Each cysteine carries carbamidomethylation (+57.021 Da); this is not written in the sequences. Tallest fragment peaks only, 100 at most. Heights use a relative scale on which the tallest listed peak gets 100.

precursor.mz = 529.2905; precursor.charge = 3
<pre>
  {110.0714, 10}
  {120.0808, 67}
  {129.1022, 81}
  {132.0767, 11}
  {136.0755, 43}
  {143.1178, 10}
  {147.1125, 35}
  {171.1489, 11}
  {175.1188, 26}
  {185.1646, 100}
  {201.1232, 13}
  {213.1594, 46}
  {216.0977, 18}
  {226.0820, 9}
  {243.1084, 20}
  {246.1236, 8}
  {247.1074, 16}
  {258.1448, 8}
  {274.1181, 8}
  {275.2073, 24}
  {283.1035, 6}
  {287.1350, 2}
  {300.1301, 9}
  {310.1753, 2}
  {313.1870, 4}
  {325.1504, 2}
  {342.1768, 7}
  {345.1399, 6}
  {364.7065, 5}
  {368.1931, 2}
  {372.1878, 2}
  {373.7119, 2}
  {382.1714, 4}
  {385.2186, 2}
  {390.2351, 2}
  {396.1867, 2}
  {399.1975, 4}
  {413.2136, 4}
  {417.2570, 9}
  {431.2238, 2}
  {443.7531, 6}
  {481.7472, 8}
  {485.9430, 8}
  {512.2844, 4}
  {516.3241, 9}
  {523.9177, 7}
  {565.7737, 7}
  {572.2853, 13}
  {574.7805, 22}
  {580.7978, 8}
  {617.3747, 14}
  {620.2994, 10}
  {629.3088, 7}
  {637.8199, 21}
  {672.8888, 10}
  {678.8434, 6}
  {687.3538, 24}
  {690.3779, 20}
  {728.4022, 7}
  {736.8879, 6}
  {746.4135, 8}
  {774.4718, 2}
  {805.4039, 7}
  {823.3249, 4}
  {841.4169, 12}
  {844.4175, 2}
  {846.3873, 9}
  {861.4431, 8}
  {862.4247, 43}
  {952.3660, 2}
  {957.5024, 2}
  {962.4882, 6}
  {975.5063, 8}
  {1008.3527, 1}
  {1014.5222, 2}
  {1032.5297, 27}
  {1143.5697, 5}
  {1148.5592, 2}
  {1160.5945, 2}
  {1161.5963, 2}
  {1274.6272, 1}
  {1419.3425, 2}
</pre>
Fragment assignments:
147.1125 y1 +K
275.2073 y2 +K
390.2351 y3 +D
310.1753 y5^2 +TQ
690.3779 y6 +A
805.4039 y7 +D
862.4247 y8 +G
975.5063 y9 +L
1032.5297 y10 +G
1160.5945 y11 +Q
580.7978 y11^2
1274.6272 y12 +N
637.8199 y12^2
687.3538 y13^2 +V
736.8879 y14^2 +V
213.1594 b2 +IV
129.1022 y1-H2O
844.4175 y8-H2O
957.5024 y9-H2O
1014.5222 y10-H2O
1143.5697 y11-NH3
572.2853 y11-NH3^2
629.3088 y12-NH3^2
678.8434 y13-NH3^2
185.1646 a2
243.1084 NQ internal
300.1301 NQG internal
313.1870 VVN internal
342.1768 VNQ internal
345.1399 TQD internal
372.1878 QDK internal
399.1975 VNQG internal
413.2136 NQGL internal
1161.5963 y11 iso1
Top candidate: IVVNQGLGDATQDKK
Certainty: 0.99
Other possibilities: n/a
Formula: C67H116N20O24
Monoisotopic mass: 1584.8471 Da
Mass error: +1.6 ppm
Explained intensity: 54%
Bond coverage: 13 of 14
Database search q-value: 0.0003
Measured neutral mass: 1584.850 Da
Order not shown by the fragments: T11-Q12

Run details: Digestion: trypsin. The experiment used Q Exactive HF as its mass spectrometer.